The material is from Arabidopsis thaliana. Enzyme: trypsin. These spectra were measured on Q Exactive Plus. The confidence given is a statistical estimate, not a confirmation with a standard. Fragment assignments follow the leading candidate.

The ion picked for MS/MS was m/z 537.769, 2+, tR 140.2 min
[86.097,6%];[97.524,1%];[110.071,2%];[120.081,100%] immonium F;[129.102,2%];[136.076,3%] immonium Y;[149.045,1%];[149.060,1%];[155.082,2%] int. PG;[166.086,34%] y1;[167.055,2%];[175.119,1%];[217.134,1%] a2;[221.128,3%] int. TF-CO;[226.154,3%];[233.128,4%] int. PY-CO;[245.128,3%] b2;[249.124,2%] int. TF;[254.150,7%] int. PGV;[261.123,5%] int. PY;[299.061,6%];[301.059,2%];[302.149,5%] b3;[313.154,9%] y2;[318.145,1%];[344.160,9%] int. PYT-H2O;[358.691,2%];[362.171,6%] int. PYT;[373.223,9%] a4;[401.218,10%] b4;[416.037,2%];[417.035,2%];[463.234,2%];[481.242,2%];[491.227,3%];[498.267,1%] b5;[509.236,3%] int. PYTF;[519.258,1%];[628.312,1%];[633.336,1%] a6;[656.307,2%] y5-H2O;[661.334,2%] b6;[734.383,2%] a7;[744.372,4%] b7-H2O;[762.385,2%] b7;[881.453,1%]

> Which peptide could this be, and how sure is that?
FPGVPYTFF 0.99

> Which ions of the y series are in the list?
y1 and y2.

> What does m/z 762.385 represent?
Peak at m/z 762.385, assigned b7: the first 7 residues (FPGVPYT), charge 1+.

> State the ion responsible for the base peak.
For m/z 120.081, the assignment is immonium F: the immonium ion of phenylalanine.

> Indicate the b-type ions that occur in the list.
b2, b3, b4, b5, b6 and b7.